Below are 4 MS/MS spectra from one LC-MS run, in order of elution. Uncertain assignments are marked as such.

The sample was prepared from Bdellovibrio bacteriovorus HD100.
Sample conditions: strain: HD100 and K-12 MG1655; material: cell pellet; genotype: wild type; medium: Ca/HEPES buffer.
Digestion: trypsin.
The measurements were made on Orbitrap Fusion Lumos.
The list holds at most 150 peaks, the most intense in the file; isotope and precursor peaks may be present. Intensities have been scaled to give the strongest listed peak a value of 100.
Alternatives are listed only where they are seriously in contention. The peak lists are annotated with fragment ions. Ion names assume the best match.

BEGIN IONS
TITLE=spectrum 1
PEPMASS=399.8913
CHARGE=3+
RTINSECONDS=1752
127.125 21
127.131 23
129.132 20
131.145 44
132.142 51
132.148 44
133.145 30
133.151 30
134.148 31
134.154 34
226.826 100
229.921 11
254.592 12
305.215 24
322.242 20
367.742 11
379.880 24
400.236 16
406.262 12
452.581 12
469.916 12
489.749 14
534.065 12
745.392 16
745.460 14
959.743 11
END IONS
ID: none found

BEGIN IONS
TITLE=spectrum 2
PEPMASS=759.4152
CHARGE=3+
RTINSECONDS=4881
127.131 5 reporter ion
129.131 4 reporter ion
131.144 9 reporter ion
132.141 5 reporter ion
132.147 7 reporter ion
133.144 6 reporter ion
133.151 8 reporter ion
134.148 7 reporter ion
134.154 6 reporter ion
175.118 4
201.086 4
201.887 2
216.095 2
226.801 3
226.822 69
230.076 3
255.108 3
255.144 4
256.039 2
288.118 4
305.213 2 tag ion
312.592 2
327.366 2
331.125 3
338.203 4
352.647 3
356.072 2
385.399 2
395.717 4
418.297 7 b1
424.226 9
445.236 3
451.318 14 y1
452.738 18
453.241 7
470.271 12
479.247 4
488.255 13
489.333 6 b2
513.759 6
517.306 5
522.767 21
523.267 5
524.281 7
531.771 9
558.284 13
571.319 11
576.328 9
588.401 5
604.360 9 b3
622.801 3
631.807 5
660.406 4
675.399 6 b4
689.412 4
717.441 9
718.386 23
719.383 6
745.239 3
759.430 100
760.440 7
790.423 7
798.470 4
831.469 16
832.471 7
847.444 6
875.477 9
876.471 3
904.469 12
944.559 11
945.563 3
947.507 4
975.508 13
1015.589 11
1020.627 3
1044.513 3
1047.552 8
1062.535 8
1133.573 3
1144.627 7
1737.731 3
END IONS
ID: (tmtpro)-LADAHYDEFVFRGK(tmtpro)
Match probability: 80%
Close rivals: other (confidence 20%)
Further peaks fit a co-eluting peptide: (tmtpro)-DGVIADFEVTQSM(ox)LK(tmtpro) [z=3] - b3 576.328, b4 689.412, y4 798.470, b6 875.477

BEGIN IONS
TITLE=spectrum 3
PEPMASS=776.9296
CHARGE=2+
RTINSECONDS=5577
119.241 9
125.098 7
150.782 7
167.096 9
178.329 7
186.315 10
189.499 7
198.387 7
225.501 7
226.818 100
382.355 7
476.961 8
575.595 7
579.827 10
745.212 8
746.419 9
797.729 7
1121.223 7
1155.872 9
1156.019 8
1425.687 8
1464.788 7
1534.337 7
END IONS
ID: unknown

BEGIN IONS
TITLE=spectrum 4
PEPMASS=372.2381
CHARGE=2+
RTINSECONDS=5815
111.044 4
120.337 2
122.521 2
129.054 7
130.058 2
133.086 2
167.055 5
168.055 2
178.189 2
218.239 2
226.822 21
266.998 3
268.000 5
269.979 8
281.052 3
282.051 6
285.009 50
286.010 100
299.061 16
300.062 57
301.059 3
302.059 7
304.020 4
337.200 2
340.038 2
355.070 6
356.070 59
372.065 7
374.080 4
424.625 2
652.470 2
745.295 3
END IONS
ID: unassigned